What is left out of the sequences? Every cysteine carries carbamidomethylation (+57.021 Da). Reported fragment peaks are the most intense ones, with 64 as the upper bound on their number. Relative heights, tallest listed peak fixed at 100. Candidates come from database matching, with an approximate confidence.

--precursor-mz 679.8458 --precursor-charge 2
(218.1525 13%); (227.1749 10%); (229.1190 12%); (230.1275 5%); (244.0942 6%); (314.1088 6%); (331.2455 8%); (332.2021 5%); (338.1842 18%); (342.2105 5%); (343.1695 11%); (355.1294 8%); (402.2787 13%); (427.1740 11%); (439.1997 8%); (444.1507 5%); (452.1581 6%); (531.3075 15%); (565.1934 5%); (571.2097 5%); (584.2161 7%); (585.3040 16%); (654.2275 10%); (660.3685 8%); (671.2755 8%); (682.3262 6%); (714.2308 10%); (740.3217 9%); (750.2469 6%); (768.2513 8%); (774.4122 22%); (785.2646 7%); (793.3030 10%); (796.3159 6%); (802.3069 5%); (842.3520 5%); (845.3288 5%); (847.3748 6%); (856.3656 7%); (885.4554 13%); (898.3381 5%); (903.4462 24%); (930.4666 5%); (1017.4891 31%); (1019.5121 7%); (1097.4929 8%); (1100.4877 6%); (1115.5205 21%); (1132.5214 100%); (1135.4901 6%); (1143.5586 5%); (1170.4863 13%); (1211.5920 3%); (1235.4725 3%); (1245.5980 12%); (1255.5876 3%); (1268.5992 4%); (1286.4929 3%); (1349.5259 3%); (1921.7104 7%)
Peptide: LLDNENEEALAK
Confidence in the match: 0.99
Competing matches: none
Formula: C57H95N15O23; Calculated mass: 1357.6725 Da; Error: +3.3 ppm; Explained intensity: 44%; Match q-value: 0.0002; Source protein: Carnitine O-palmitoyltransferase 2, mitochondrial (cpt2, Q7ZXE1)
Peak annotations: {"y2": 218.1525, "b2": 227.1749, "int(LD)": 229.1190, "int(NE)": 244.0942, "b3": 342.2105, "y4": 402.2787, "y5": 531.3075, "y6": 660.3685, "y7": 774.4122, "y8": 903.4462, "y9": 1017.4891, "y10": 1132.5214, "y11": 1245.5980}

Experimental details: The sample derives from Xenopus laevis. The study asks which chromatin-bound and nuclear proteins interact with Polo-like kinase 1 during unperturbed DNA replication in Xenopus egg extracts. Sperm nuclei replicated in extract for 15 or 60 minutes were cross-linked, their chromatin was sheared, and it was immunoprecipitated with anti-Plk1 or pre-immune control serum before shotgun proteomics. Conditions of this sample: material: chromatin immunoprecipitate from sperm nuclei replicated in egg extract; extract: formaldehyde cross-linked chromatin immunoprecipitation, in-gel tryptic digest. Cleavage enzyme: trypsin. Acquisition was done on TripleTOF 4600.